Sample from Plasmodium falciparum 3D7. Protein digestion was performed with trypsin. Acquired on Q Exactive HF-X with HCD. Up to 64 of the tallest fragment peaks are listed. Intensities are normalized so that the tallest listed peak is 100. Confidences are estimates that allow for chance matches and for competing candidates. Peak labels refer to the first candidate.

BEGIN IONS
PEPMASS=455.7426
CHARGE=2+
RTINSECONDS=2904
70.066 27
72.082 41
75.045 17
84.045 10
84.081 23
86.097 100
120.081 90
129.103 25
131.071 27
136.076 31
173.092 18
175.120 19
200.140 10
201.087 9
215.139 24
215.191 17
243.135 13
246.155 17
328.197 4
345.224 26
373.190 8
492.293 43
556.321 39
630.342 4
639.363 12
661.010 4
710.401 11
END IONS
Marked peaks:
175.120	y1 +R
246.155	y2 +A
345.224	y3 +V
492.293	y4 +F
639.363	y5 +F
710.401	y6 +A
201.087	b2 +EA
328.197	y3-NH3
173.092	a2
72.082	immonium V
84.045	immonium E-H2O
120.081	immonium F
Ranked matches:
  EAAFFVAR	99%
PTMs: none
Molecular formula: C43H63N11O11
Monoisotopic mass: 909.4709 Da
Error: -0.2 ppm
Share of listed intensity explained: 45%
Backbone bonds with an ion: 6 of 7
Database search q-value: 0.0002
Protein: SNARE protein (PF3D7_0910600, Q8I346)
Organism: Plasmodium falciparum